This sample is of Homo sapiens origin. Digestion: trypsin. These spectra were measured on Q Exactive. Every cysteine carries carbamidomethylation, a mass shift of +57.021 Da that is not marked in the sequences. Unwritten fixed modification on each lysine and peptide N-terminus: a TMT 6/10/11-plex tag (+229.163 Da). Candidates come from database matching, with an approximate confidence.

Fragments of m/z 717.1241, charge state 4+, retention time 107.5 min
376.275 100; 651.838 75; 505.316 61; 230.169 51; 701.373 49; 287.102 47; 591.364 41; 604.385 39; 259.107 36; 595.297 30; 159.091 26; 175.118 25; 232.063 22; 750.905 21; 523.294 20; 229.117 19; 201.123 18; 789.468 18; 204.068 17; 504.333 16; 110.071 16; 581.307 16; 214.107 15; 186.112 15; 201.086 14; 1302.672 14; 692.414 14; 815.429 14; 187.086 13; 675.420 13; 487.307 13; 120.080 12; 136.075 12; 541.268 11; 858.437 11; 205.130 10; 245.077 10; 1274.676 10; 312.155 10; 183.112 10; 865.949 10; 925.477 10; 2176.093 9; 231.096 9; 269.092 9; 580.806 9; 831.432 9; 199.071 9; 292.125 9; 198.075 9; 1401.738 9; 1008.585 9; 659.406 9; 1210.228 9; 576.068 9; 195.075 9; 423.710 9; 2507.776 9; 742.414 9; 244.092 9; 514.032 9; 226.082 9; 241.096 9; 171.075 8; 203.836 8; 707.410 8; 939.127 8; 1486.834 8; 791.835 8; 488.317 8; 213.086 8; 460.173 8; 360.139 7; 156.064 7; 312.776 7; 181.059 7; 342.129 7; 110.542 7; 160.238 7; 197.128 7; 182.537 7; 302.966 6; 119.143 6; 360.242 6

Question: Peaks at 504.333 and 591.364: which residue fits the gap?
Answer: Here the gap is 87.031, a match for serine (S) with its residue mass of 87.032.

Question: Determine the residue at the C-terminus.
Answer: K, lysine.

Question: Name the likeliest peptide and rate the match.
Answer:
  ESREDETLLVVETEAENTSQK - 99%

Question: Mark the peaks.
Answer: 230.169 tag ion, 342.129 internal ETE-H2O, 360.139 internal ETE, 376.275 y1, 423.710 b5++, 487.307 y2-NH3, 504.333 y2, 591.364 y3, 595.297 b8++, 651.838 b9++, 692.414 y4, 701.373 b10++, 750.905 b11++, 815.429 b12++, 865.949 b13++, 1274.676 a9, 1302.672 b9, 1401.738 b10